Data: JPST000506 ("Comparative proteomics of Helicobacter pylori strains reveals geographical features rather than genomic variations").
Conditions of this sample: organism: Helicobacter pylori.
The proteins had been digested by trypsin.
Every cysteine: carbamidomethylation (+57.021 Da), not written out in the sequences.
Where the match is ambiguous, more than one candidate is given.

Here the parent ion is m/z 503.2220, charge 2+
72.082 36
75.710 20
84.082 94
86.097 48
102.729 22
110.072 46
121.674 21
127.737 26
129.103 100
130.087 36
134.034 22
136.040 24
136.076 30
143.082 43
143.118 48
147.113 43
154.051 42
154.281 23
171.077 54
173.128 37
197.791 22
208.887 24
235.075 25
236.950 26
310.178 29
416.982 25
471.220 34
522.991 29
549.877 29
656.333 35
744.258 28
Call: SM(ox)DFQAYK (prob. 99%)
Modified residues: oxidation on M2; Formula: C44H64N10O15S; Theoretical neutral mass: 1004.4273 Da; Mass error: +2.1 ppm; Matched intensity: 43%; Cleavages seen: 4 of 7; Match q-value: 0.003; From protein: GlutamylGlutaminyl-tRNA synthetase (gltX2, O25360); Taxon: Helicobacter pylori; Observed mass: 1004.429 Da; Stretches of unproven order: S1-M2, F4-A6
Annotation:
129.103 → y1-H2O
84.082 → Imm-K-NH3
171.077 → b2-CH4SO
147.113 → y1
130.087 → y1-NH3
656.333 → y5
471.220 → prec-CH4SO 2+
136.076 → Imm-Y
310.178 → y2
235.075 → b2